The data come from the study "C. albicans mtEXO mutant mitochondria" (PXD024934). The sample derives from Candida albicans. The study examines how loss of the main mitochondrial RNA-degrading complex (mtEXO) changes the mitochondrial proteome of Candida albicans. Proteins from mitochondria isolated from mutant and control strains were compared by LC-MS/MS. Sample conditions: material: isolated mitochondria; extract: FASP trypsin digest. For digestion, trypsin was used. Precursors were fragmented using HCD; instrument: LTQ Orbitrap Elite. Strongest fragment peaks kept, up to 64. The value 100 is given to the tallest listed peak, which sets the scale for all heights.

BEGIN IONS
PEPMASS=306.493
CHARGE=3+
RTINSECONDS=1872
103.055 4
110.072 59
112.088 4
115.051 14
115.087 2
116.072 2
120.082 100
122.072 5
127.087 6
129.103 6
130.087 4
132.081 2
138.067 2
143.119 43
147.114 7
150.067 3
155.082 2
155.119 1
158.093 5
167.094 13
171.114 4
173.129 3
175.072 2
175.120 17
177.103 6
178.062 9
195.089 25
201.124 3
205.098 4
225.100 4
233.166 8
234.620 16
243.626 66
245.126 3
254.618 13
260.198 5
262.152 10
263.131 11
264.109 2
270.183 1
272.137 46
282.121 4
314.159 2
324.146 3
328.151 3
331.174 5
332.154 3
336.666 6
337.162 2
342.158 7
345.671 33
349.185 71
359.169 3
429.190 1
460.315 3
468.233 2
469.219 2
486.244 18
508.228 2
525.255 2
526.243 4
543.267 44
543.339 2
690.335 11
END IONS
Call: GGLFGHSSR [very strong]
Modifications: none | Molecular formula: C39H60N14O12 | Theoretical neutral mass: 916.4515 Da | Bonds covered: 7 of 8 | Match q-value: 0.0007 | Protein match: Non-classical export protein 102 (NCE102, Q5ANE3) | Location: 149-157 | Organism: Candida albicans | Precursor neutral mass: 916.457 Da
Fragment assignments:
110.072,immonium H
112.088,immonium R-NH3
115.051,b2
120.082,immonium F
143.119,int. GL-CO
158.093,y1-NH3
167.094,int. GH-CO
171.114,int. GL
175.072,int. SS
175.120,y1
177.103,int. FG-CO
195.089,int. GH
205.098,int. FG
225.100,int. HS
234.620,y4-H2O 2+
243.626,y4 2+
245.126,y2-NH3
262.152,y2
263.131,y5-H2O 2+
264.109,int. GHS-H2O
272.137,y5 2+
282.121,int. GHS
331.174,y3-H2O
332.154,y3-NH3
336.666,y6-H2O 2+
337.162,y6-NH3 2+
342.158,int. FGH
345.671,y6 2+
349.185,y3
429.190,int. FGHS
468.233,y4-H2O
469.219,y4-NH3
486.244,y4
525.255,y5-H2O
526.243,y5-NH3
543.267,y5
690.335,y6